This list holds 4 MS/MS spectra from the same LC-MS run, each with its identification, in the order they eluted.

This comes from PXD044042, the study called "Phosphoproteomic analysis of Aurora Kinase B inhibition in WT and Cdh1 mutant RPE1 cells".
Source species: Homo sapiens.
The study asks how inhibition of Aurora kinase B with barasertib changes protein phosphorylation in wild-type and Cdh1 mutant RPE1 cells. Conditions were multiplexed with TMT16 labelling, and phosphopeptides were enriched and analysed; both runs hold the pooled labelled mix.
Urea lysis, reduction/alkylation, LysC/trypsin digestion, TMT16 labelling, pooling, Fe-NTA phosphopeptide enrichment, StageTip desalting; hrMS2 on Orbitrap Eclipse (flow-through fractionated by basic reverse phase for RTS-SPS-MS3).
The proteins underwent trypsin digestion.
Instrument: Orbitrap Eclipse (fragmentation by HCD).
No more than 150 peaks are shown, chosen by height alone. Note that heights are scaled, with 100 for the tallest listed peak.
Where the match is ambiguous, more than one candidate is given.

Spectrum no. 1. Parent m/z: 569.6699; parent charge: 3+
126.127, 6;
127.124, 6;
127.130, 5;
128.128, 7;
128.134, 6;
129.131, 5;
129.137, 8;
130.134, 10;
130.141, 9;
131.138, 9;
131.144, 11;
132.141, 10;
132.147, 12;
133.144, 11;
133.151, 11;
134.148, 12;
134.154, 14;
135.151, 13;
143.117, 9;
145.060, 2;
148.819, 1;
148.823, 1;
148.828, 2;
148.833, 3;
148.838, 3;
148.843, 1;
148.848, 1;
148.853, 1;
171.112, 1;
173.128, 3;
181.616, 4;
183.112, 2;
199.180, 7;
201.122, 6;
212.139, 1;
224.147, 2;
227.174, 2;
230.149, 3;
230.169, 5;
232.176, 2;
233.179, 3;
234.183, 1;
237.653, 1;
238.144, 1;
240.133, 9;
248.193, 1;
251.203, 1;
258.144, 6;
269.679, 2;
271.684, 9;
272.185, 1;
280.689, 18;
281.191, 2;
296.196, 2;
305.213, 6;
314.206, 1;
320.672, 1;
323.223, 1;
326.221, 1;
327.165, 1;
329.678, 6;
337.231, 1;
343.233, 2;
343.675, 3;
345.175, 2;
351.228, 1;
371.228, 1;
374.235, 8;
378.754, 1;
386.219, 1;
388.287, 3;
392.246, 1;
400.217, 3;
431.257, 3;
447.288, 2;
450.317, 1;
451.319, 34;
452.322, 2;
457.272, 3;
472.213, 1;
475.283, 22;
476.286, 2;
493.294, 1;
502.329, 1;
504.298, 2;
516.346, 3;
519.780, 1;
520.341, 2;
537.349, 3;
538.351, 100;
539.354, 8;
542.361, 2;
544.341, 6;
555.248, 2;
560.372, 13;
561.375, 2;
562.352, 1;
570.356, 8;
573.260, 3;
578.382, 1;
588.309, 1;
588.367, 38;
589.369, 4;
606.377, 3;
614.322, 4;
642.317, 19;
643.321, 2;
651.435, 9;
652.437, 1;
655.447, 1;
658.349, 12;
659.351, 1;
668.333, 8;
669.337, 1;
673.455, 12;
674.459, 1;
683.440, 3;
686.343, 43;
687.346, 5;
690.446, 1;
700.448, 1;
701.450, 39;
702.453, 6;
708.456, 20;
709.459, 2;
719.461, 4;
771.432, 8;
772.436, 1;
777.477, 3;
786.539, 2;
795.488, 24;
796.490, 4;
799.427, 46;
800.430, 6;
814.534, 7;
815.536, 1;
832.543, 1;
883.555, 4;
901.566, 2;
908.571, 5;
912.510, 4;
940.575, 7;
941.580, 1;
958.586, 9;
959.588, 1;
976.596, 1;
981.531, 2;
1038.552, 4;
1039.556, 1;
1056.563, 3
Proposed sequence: (+304.21)-S(+79.97)TIIISGISK(+304.21)
How sure: 98%
Elemental formula: C61[13C]14H134N13[15N]4O24P; Backbone bonds with an ion: 9 of 9; Protein match: C2 domain-containing protein 2 (C2CD2, Q9Y426); Protein positions: 511-520; Organism: Homo sapiens
Explained peaks: reporter ion (126.127), reporter ion (127.124), reporter ion (127.130), reporter ion (128.128), reporter ion (128.134), reporter ion (129.131), reporter ion (129.137), reporter ion (130.134), reporter ion (130.141), reporter ion (131.138), reporter ion (131.144), reporter ion (132.141), reporter ion (132.147), reporter ion (133.144), reporter ion (133.151), reporter ion (134.148), reporter ion (134.154), reporter ion (135.151), int GI-CO (143.117), int SG (145.060), int GI (171.112), int IS-CO (173.128), int IS-H2O (183.112), int II-CO (199.180), int IS (201.122), int II (227.174), int ISG-H2O (240.133), int ISG (258.144), y2^2 (269.679), int IIS-H2O (296.196), whole tag (305.213), int IIS (314.206), y3^2 (326.221), int SGIS (345.175), int IISG (371.228), y1 (451.319), y1 M+1 (452.322), b1 (472.213), b2-H3PO4 (475.283), b2-H3PO4 M+1 (476.286), y7-H2O^2 (502.329), y2-H2O (520.341), y2 (538.351), y2 M+1 (539.354), b2-H2O (555.248), b2 (573.260), b3-H3PO4 (588.367), b3-H3PO4 M+1 (589.369), y3 (651.435), y3 M+1 (652.437), a3 (658.349), a3 M+1 (659.351), b3-H2O (668.333), b3-H2O M+1 (669.337), b3 (686.343), b3 M+1 (687.346), y4-H2O (690.446), b4-H3PO4 (701.450), b4-H3PO4 M+1 (702.453), y4 (708.456), y4 M+1 (709.459), a4 (771.432), a4 M+1 (772.436), y5-H2O (777.477), y5 (795.488), y5 M+1 (796.490), b4 (799.427), b4 M+1 (800.430), b5-H3PO4 (814.534), b5-H3PO4 M+1 (815.536), b6-H3PO4 (901.566), y6 (908.571), b5 (912.510), b7-H3PO4 (958.586), b7-H3PO4 M+1 (959.588), b6-H2O (981.531), b7-H2O (1038.552), b7-H2O M+1 (1039.556), b7 (1056.563)

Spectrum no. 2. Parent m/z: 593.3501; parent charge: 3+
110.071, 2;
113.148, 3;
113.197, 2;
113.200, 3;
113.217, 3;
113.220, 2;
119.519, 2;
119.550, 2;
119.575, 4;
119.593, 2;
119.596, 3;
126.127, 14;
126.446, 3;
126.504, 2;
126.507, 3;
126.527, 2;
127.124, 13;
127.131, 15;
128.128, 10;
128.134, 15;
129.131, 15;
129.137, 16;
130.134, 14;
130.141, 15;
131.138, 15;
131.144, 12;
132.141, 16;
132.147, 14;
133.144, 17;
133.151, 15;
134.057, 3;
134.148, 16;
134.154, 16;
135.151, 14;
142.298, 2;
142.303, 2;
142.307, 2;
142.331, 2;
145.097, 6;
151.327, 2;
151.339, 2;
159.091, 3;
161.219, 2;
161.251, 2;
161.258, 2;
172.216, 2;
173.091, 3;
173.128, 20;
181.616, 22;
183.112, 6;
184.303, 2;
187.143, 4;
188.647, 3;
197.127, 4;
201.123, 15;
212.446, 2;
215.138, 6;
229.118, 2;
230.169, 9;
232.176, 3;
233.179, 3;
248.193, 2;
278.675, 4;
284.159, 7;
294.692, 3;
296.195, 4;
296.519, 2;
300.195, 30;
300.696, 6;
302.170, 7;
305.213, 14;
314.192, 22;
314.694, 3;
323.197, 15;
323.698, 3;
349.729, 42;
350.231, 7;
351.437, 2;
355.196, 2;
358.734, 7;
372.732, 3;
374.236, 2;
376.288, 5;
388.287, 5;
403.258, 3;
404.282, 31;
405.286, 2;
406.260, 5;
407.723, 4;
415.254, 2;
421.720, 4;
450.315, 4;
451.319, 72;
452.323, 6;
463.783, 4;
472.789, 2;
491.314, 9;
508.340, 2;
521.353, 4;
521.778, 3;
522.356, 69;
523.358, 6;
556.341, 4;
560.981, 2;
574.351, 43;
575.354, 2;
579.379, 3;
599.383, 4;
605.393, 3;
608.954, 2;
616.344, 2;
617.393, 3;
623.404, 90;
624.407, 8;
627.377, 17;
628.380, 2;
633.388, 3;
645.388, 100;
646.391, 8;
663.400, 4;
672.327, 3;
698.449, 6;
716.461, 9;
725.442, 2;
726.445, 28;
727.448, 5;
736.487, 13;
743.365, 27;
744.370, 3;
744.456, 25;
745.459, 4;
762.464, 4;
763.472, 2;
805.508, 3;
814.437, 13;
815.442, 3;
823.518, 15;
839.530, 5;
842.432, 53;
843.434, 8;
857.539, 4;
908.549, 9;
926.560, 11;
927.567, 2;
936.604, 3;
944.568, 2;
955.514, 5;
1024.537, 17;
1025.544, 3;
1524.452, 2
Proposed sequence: (+304.21)-VST(+79.97)AVLSITAK(+304.21)
How sure: 98%
Elemental formula: C64[13C]14H139N14[15N]4O25P; Backbone bonds with an ion: 10 of 10; Protein match: 26S proteasome non-ATPase regulatory subunit 1 (PSMD1, Q99460); Protein positions: 828-838; Organism: Homo sapiens
Explained peaks: reporter ion (126.127), reporter ion (127.124), reporter ion (127.131), reporter ion (128.128), reporter ion (128.134), reporter ion (129.131), reporter ion (129.137), reporter ion (130.134), reporter ion (130.141), reporter ion (131.138), reporter ion (131.144), reporter ion (132.141), reporter ion (132.147), reporter ion (133.144), reporter ion (133.151), reporter ion (134.148), reporter ion (134.154), reporter ion (135.151), int TA-CO (145.097), int TA (173.091), int LS-CO (173.128), int LS-H2O (183.112), int IT-CO (187.143), int IT-H2O (197.127), int LS (201.123), int IT (215.138), int SIT-H2O (284.159), int SIT (302.170), whole tag (305.213), a1 (376.288), y5-H2O^2 (403.258), b1 (404.282), b1 M+1 (405.286), int LSIT (415.254), y1 (451.319), y1 M+1 (452.323), b2 (491.314), y2 (522.356), y2 M+1 (523.358), b3-H3PO4 (574.351), b3-H3PO4 M+1 (575.354), y3-H2O (605.393), y3 (623.404), y3 M+1 (624.407), b4-H3PO4 (645.388), b4-H3PO4 M+1 (646.391), b3 (672.327), y4 (736.487), b4 (743.365), b4 M+1 (744.370), b5-H3PO4 (744.456), b5-H3PO4 M+1 (745.459), y5-H2O (805.508), a5 (814.437), a5 M+1 (815.442), y5 (823.518), b5 (842.432), b5 M+1 (843.434), b6-H3PO4 (857.539), y6 (936.604), b7-H3PO4 (944.568), b6 (955.514), b7-H2O (1024.537), b7-H2O M+1 (1025.544)

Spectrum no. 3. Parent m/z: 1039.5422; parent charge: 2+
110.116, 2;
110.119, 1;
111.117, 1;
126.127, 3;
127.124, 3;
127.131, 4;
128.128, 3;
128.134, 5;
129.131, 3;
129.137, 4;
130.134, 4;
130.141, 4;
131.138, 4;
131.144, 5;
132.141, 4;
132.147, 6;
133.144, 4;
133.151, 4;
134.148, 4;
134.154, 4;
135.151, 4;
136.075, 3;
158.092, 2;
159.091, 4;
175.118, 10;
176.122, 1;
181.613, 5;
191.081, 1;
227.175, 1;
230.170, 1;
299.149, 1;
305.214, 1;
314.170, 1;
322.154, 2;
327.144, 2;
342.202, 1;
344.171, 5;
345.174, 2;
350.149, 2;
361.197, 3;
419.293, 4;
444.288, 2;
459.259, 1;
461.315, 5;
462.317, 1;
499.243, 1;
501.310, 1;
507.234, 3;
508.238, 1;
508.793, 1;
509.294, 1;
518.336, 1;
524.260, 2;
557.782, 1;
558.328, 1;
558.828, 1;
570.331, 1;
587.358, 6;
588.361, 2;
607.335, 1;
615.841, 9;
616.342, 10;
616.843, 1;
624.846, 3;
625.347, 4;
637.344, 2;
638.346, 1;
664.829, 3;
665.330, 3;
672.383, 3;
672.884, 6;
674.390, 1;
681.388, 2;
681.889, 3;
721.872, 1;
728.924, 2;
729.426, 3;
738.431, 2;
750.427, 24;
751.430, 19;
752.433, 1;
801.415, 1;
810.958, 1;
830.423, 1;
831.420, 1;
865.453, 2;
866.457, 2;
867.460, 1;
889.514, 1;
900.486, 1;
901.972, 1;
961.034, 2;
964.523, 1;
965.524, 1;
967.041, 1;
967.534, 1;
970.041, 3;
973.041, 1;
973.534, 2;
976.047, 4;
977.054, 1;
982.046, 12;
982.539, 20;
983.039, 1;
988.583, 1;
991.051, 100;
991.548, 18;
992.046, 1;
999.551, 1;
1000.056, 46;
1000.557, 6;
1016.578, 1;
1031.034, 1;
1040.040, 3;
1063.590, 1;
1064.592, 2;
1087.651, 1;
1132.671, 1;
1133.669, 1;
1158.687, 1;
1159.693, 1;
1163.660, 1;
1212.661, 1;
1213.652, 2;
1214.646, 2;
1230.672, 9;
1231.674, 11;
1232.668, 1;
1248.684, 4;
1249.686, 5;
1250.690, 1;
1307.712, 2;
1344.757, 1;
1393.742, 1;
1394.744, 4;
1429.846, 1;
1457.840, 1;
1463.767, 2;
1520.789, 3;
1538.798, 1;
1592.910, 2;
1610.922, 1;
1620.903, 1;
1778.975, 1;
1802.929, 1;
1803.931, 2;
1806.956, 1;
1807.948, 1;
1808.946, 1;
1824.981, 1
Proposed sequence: (+304.21)-RGS(+79.97)SGSVVVDLLYWR
How sure: 95%
Elemental formula: C84[13C]7H146N23[15N]2O28P; Backbone bonds with an ion: 12 of 14; Protein match: Isoform B of Reticulon-4 (RTN4, Q9NQC3-2); Protein positions: 179-193; Organism: Homo sapiens
Explained peaks: reporter ion (126.127), reporter ion (127.124), reporter ion (127.131), reporter ion (128.128), reporter ion (128.134), reporter ion (129.131), reporter ion (129.137), reporter ion (130.134), reporter ion (130.141), reporter ion (131.138), reporter ion (131.144), reporter ion (132.141), reporter ion (132.147), reporter ion (133.144), reporter ion (133.151), reporter ion (134.148), reporter ion (134.154), reporter ion (135.151), Y immonium (136.075), y1-NH3 (158.092), W immonium (159.091), y1 (175.118), y1 M+1 (176.122), whole tag (305.214), int VVD (314.170), int DLL (342.202), y2-NH3 (344.171), y2-NH3 M+1 (345.174), y2 (361.197), b7-H3PO4^2 (459.259), b1 (461.315), b1 M+1 (462.317), b7-H2O^2 (499.243), b2-NH3 (501.310), y3-NH3 (507.234), y3-NH3 M+1 (508.238), b8-H3PO4^2 (508.793), b8-H3PO4^2 M+1 (509.294), b2 (518.336), y3 (524.260), b8^2 (557.782), b9-H3PO4^2 (558.328), b9-H3PO4^2 M+1 (558.828), b3-H3PO4 (587.358), b3-H3PO4 M+1 (588.361), b10-H3PO4^2 (615.841), y10-H2O^2 (616.342), y10-H2O^2 M+1 (616.843), y10^2 (625.347), y4 (637.344), y4 M+1 (638.346), b10^2 (664.829), b10^2 M+1 (665.330), b11-H3PO4^2 (672.383), b4-H3PO4 (674.390), b12-H3PO4^2 (728.924), y5 (750.427), y5 M+1 (751.430), y5 M+2 (752.433), y6 (865.453), y6 M+1 (866.457), y6 M+2 (867.460), y7 (964.523), y7 M+1 (965.524), b8-H3PO4 (1016.578), parent-NH3^2 (1031.034), y8 (1063.590), b10-H3PO4 (1230.672), y10-H2O (1231.674), y10-H2O M+1 (1232.668), y10 (1249.686), y10 M+1 (1250.690), y12 (1393.742)

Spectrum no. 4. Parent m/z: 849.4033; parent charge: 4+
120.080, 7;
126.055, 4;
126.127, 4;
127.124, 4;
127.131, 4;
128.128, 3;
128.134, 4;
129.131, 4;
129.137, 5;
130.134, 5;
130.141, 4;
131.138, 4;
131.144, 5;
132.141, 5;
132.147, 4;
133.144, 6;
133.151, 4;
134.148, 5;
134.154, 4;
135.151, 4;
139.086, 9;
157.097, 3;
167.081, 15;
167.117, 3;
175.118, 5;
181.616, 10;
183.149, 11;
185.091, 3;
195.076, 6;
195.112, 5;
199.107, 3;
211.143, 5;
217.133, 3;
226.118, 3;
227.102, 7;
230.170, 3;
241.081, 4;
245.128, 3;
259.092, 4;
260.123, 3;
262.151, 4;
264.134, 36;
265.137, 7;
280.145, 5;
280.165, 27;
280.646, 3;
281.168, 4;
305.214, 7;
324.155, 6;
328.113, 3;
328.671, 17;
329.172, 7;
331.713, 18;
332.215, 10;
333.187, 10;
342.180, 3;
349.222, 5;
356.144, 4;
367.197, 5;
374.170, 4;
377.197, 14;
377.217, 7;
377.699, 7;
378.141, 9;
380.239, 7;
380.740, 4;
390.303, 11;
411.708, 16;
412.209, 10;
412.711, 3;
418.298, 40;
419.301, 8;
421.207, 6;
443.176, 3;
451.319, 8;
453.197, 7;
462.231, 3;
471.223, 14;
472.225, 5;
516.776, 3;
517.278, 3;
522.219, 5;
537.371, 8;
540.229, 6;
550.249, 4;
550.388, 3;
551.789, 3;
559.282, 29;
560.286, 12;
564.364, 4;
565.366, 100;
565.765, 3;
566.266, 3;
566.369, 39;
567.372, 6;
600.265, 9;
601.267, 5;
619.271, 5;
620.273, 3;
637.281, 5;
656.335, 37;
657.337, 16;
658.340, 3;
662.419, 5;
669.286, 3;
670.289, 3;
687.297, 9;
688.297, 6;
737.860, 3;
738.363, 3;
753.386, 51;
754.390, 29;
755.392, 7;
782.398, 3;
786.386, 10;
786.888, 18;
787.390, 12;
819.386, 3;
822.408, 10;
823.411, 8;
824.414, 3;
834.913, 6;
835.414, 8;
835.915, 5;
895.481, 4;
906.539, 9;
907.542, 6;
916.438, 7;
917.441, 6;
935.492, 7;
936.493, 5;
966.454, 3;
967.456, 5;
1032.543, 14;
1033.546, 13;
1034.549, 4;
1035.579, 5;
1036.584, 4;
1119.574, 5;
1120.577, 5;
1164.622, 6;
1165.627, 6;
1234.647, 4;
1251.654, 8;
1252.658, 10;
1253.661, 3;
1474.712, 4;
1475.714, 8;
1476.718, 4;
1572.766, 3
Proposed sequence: (+304.21)-LFPPFEESPLS(+79.97)PPPEESPLS(+79.97)PPPEASR
How sure: 95%
Elemental formula: C143[13C]7H227N31[15N]2O52P2; Backbone bonds with an ion: 15 of 26; Protein match: Histone-lysine N-methyltransferase 2D (KMT2D, O14686); Protein positions: 599-625; Organism: Homo sapiens
Explained peaks: F immonium (120.080), reporter ion (126.127), reporter ion (127.124), reporter ion (127.131), reporter ion (128.128), reporter ion (128.134), reporter ion (129.131), reporter ion (129.137), reporter ion (130.134), reporter ion (130.141), reporter ion (131.138), reporter ion (131.144), reporter ion (132.141), reporter ion (132.147), reporter ion (133.144), reporter ion (133.151), reporter ion (134.148), reporter ion (134.154), reporter ion (135.151), int SP-CO (157.097), int SP-H2O (167.081), int PP-CO (167.117), y1 (175.118), int PL-CO (183.149), int SP (185.091), int PP (195.112), int PE-CO (199.107), int PL (211.143), int FP-CO (217.133), int PE (227.102), int EE-H2O (241.081), int FP (245.128), int EE (259.092), y2 (262.151), y5^2 (280.145), y5^2 M+1 (280.646), whole tag (305.214), int PPE (324.155), y6^2 (328.671), y6^2 M+1 (329.172), y3 (333.187), int FPP (342.180), int PEE (356.144), int PFE (374.170), y7^2 (377.197), y7^2 M+1 (377.699), int PLS(+79.97) (378.141), a1 (390.303), y8-H3PO4^2 (411.708), y8-H3PO4^2 M+1 (412.209), y8-H3PO4^2 M+2 (412.711), b1 (418.298), b1 M+1 (419.301), int PPPE (421.207), int EESP (443.176), int PPEE (453.197), y4 (462.231), int PPFE (471.223), int PPFE M+1 (472.225), y10-H3PO4^2 (516.776), y10-H3PO4^2 M+1 (517.278), a2 (537.371), int PPEES (540.229), int PPPEE (550.249), y5 (559.282), y5 M+1 (560.286), b2 (565.366), y10^2 (565.765), y10^2 M+1 (566.266), b2 M+1 (566.369), b2 M+2 (567.372), int PPFEE (600.265), int PPFEE M+1 (601.267), int PPPEES (637.281), y6 (656.335), y6 M+1 (657.337), y6 M+2 (658.340), b3 (662.419), int PPFEES (687.297), int PPFEES M+1 (688.297), y14-H3PO4^2 (737.860), y14-H3PO4^2 M+1 (738.363), y7 (753.386), y7 M+1 (754.390), y7 M+2 (755.392), y15-H3PO4^2 (786.386), y15-H3PO4^2 M+1 (786.888), y15-H3PO4^2 M+2 (787.390), y8-H3PO4 (822.408), y8-H3PO4 M+1 (823.411), y8-H3PO4 M+2 (824.414), y16-H3PO4^2 (834.913), y16-H3PO4^2 M+1 (835.414), y16-H3PO4^2 M+2 (835.915), b5 (906.539), b5 M+1 (907.542), y9-H3PO4 (935.492), y9-H3PO4 M+1 (936.493), y10-H3PO4 (1032.543), y10-H3PO4 M+1 (1033.546), y10-H3PO4 M+2 (1034.549), b6 (1035.579), b6 M+1 (1036.584), y11-H3PO4 (1119.574), y11-H3PO4 M+1 (1120.577), b7 (1164.622), b7 M+1 (1165.627), b8 (1251.654), b8 M+1 (1252.658), b8 M+2 (1253.661), y14-H3PO4 (1474.712)